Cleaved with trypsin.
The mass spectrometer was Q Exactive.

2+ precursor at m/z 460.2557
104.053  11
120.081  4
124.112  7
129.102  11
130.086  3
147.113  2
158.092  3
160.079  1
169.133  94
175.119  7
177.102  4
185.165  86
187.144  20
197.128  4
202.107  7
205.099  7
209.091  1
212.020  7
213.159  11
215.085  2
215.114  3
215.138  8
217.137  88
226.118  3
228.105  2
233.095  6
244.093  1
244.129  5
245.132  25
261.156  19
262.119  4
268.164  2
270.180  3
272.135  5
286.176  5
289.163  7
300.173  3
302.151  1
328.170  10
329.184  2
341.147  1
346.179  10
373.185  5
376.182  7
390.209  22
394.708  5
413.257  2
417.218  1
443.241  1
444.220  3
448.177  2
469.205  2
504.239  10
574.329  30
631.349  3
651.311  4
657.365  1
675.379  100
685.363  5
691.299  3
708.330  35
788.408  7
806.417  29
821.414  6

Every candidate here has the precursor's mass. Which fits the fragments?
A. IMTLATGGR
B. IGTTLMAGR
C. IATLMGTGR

(A)
Counting the matched b and y ions gives 9 for A, 2 for B and 4 for C.

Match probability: 99%
Peak annotations:
175.119,y1
289.163,y3
390.209,y4
574.329,y6
675.379,y7
806.417,y8
245.132,b2
346.179,b3
631.349,b6
158.092,y1-NH3
215.114,y2-NH3
272.135,y3-NH3
373.185,y4-NH3
443.241,y5-H2O
444.220,y5-NH3
657.365,y7-H2O
329.184,y7-H2O 2+
788.408,y8-H2O
394.708,y8-H2O 2+
328.170,b3-H2O
217.137,a2
187.144,int TL-CO
197.128,int TL-H2O
205.099,int MT-CO
215.085,int MT-H2O
215.138,int TL
233.095,int MT
268.164,int TLA-H2O
286.176,int TLA
417.218,int MTLA
104.053,imm(M)